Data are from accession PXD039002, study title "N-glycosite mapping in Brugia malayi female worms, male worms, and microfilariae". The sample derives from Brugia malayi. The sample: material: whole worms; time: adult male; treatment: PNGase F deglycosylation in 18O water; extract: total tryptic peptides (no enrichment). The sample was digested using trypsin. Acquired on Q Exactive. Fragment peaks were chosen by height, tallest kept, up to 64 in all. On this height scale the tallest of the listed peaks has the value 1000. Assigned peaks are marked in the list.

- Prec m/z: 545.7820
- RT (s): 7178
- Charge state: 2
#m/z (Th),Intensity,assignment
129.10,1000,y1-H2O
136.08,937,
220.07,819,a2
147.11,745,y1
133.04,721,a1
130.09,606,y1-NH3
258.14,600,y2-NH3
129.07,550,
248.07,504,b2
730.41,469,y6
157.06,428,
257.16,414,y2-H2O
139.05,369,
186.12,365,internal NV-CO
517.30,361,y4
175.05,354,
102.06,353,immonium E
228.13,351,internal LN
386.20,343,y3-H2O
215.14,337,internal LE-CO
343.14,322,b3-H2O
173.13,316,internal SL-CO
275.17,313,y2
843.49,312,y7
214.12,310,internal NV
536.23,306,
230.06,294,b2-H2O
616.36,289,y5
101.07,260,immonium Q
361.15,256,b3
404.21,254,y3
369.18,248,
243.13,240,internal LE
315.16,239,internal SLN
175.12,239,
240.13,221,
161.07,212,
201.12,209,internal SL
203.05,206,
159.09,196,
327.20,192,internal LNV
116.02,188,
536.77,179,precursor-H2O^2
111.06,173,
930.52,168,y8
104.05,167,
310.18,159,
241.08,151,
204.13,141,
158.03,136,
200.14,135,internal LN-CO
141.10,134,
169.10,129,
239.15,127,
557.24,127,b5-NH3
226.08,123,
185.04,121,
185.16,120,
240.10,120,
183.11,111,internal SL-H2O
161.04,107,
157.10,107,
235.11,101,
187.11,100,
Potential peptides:
1. C[Carbamidomethyl]SLNVLEQK - very strong
Mods: carbamidomethylation on C1
Formula: C45H79N13O16S
Theoretical neutral mass: 1089.5488 Da
Matched intensity: 65%
Cleavages seen: 8 of 8
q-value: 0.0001
Source protein: Prion-like-, putative (Bma-ketn-1, A0A4E9FQM8)
Position in protein: 736-744